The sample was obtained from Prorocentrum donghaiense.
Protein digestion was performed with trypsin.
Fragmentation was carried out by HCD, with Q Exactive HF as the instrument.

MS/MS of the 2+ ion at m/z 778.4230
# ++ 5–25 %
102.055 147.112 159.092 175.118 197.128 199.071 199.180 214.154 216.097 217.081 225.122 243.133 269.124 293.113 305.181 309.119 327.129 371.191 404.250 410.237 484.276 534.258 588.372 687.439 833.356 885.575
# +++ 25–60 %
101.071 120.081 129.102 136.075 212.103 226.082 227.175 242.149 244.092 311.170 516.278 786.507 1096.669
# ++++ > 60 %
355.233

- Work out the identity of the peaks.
  147.112,y1
305.181,y3
404.250,y4
588.372,y6
687.439,y7
786.507,y8
885.575,y9
1096.669,y11
244.092,b2
129.102,y1-18
226.082,b2-18
327.129,b3-18
102.055,a1
216.097,a2
311.170,int PNV
410.237,int PNVV

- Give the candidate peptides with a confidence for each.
  ENTDPNVVVALVGTK
Reliability: 99%

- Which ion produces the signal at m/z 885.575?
  m/z 885.575 corresponds to y9, i.e. the last 9 residues (VVVALVGTK), charge 1+.

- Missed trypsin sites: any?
  No site was missed.

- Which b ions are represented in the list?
  b2.